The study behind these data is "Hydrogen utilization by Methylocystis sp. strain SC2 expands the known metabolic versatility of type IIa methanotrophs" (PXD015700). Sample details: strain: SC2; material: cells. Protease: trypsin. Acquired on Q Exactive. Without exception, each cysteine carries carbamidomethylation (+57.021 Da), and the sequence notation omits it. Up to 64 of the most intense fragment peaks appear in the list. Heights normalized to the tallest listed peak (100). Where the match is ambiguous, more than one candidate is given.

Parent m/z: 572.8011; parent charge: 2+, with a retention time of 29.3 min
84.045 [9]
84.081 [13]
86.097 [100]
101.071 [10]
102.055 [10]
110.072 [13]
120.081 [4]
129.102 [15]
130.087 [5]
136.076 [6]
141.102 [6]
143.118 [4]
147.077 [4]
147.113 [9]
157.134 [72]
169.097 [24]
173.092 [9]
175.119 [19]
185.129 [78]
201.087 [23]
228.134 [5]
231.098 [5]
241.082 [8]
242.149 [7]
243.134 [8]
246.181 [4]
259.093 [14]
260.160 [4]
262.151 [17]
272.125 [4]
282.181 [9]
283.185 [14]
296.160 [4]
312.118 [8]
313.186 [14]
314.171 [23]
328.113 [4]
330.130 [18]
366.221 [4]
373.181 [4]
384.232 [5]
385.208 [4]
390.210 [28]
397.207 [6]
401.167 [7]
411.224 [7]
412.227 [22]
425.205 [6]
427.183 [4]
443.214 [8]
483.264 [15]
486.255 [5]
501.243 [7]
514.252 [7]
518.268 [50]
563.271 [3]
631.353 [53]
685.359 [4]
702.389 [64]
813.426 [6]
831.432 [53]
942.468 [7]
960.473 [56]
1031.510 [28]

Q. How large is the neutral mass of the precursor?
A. That works out to 1143.588 Da: (m/z − 1.00728) × 2.

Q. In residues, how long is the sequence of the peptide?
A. Residue count: 10.

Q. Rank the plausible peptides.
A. LAEEALQQSR [almost certain]

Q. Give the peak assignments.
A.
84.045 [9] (immonium E-H2O)
84.081 [13] (?)
86.097 [100] (immonium L/I)
101.071 [10] (immonium Q)
102.055 [10] (immonium E)
110.072 [13] (?)
120.081 [4] (?)
129.102 [15] (?)
130.087 [5] (?)
136.076 [6] (?)
141.102 [6] (?)
143.118 [4] (?)
147.077 [4] (?)
147.113 [9] (?)
157.134 [72] (a2)
169.097 [24] (?)
173.092 [9] (int AE-CO)
175.119 [19] (y1)
185.129 [78] (b2)
201.087 [23] (int AE)
228.134 [5] (?)
231.098 [5] (int EE-CO)
241.082 [8] (int EE-H2O)
242.149 [7] (int LQ)
243.134 [8] (?)
246.181 [4] (?)
259.093 [14] (int EE)
260.160 [4] (?)
262.151 [17] (y2)
272.125 [4] (?)
282.181 [9] (?)
283.185 [14] (?)
296.160 [4] (b3-H2O)
312.118 [8] (int AEE-H2O)
313.186 [14] (int ALQ)
314.171 [23] (b3)
328.113 [4] (?)
330.130 [18] (int AEE)
366.221 [4] (?)
373.181 [4] (y3-NH3)
384.232 [5] (?)
385.208 [4] (?)
390.210 [28] (y3)
397.207 [6] (?)
401.167 [7] (int AEEA)
411.224 [7] (?)
412.227 [22] (?)
425.205 [6] (b4-H2O)
427.183 [4] (?)
443.214 [8] (b4)
483.264 [15] (?)
486.255 [5] (a5)
501.243 [7] (y4-NH3)
514.252 [7] (b5)
518.268 [50] (y4)
563.271 [3] (?)
631.353 [53] (y5)
685.359 [4] (y6-NH3)
702.389 [64] (y6)
813.426 [6] (y7-H2O)
831.432 [53] (y7)
942.468 [7] (y8-H2O)
960.473 [56] (y8)
1031.510 [28] (y9)